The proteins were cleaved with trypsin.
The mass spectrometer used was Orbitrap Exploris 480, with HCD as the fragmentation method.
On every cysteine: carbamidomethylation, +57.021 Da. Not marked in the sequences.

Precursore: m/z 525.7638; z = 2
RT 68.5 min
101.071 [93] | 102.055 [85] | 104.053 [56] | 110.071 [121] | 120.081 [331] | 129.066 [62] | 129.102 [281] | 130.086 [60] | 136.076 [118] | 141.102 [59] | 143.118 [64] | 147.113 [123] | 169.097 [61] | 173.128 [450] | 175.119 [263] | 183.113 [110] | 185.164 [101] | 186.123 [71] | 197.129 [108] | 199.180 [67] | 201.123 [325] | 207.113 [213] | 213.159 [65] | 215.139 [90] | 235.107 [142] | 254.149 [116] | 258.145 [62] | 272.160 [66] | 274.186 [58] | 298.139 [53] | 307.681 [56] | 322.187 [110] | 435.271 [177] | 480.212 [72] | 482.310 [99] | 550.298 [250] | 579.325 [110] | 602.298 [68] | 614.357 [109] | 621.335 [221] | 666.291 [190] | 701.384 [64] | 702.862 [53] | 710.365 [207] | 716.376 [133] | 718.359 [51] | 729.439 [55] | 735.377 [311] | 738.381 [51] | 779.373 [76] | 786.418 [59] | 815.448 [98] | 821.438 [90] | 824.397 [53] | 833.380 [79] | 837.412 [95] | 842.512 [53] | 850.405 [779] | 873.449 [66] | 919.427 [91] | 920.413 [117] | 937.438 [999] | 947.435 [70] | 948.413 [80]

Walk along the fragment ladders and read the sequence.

Precursor record: m/z 525.7638 | charge 2+ | neutral mass 1049.513 Da.

The y ladder begins at 19.018 (water plus a proton) and is read from the C-terminus:
y1 175.119: +156.101 = R
y2 322.187: +147.068 = F
y3 435.271: +113.084 = L/I
y4 550.298: +115.027 = D
y5 621.335: +71.037 = A
y6 735.377: +114.042 = N
y7 850.405: +115.028 = D
y8 937.438: +87.033 = S
Remainder from the last y ion to MH+: 113.08 = L/I

For the matched peptide, LSDNADLFR, the calculated mass is 1049.514 Da. Note that the steps do not separate L from I.

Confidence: very high, 99%
Assigned peaks:
Imm-F	120.081
a2	173.128
y1	175.119
b2-H2O	183.113
b2	201.123
b3-H2O	298.139
y2	322.187
y3	435.271
y4	550.298
y5	621.335
y6	735.377
y7-NH3	833.380
y7	850.405
y8-H2O	919.427
y8-NH3	920.413
y8	937.438